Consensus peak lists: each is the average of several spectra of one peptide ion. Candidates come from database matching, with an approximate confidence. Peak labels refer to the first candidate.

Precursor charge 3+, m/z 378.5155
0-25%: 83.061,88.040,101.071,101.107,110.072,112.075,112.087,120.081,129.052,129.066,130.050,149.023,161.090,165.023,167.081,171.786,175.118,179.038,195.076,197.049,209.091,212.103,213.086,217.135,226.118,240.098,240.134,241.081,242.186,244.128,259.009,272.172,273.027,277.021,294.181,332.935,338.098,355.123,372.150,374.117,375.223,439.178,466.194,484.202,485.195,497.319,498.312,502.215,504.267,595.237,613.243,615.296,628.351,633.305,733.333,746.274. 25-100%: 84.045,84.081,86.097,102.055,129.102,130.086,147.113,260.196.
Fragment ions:
147.11 y1
260.20 y2
375.22 y3
504.27 y4
633.31 y5
129.10 y1-18
130.09 y1-17
242.19 y2-18
615.30 y5-18
240.10 b2-18
241.08 b2-17
355.12 b3-18
484.20 b4-17
613.24 b5-17
101.07 a1
374.12 int. EED
502.22 int. EDKE
84.05 imm. E-18
84.08 imm. K-17
86.10 imm. L/I
88.04 imm. D
101.11 imm. K
102.06 imm. E
Ranked matches:
  QEDKEEDLK, 99%
Mods: none | Chemical formula: C46H76N12O21 | Explained intensity: 76% | Cleavages seen: 5 of 8 | Residues whose order the peaks leave open: Q1-K4

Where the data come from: The sample is from Mus musculus. MS2 fragmentation method: HCD.